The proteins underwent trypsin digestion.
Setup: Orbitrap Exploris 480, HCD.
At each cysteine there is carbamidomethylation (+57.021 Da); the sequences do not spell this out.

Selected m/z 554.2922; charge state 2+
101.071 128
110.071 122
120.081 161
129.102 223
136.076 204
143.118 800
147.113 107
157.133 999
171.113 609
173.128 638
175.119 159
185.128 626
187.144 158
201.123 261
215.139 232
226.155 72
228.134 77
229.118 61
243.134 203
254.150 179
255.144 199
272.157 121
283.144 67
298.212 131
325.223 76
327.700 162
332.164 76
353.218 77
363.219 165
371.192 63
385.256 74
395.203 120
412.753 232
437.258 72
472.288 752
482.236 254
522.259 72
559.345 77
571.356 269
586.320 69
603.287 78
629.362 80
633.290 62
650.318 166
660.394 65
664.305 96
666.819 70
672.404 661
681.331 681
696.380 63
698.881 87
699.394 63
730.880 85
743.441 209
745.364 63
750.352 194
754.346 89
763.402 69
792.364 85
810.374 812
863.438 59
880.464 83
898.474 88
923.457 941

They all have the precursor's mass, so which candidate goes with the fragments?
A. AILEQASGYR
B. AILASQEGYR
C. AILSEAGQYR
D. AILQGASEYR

A, i.e. AILEQASGYR. Matched b and y ions stand at 8 for A, 6 for B, 5 for C and 5 for D.

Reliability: 99%
Identified fragments:
101.07: immonium Q
136.08: immonium Y
157.13: a2
175.12: y1
185.13: b2
298.21: b3
332.16: y6-H2O²⁺
371.19: int(LEQ)
395.20: y3
482.24: y4
664.31: y6-NH3
681.33: y6
792.36: y7-H2O
810.37: y7
923.46: y8
Probable co-eluting peptide: SLNRPAGTTIQDM(+15.99)IK [z=3] - y1 147.11, b2 201.12, y4 522.26, y5 650.32, b7 696.38, y6 763.40, b9 898.47